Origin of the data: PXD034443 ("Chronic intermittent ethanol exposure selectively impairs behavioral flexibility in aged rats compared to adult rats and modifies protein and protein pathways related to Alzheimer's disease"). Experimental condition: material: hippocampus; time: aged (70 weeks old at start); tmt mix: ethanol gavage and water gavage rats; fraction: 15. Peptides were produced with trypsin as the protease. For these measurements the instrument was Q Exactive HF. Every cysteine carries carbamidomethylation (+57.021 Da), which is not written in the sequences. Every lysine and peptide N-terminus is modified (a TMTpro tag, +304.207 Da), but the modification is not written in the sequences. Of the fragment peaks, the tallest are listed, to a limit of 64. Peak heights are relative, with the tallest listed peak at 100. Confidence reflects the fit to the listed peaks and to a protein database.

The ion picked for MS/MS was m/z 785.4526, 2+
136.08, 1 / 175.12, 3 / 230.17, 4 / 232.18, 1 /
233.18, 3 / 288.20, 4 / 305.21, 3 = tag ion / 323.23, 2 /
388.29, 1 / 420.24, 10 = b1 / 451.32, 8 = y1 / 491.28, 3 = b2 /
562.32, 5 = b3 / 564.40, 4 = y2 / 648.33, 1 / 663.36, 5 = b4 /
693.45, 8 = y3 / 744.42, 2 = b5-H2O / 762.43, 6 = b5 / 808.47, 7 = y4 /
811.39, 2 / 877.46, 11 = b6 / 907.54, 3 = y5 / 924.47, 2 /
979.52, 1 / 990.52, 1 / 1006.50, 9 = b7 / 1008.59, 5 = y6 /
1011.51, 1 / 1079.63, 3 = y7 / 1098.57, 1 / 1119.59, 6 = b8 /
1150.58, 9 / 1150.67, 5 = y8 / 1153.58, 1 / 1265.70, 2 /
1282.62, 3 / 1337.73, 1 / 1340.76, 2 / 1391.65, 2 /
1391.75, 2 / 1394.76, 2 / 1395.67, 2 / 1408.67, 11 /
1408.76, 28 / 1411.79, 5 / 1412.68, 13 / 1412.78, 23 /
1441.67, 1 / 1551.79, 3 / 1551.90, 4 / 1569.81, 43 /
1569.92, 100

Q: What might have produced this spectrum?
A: N[Deamidated]AATVDELK - 99%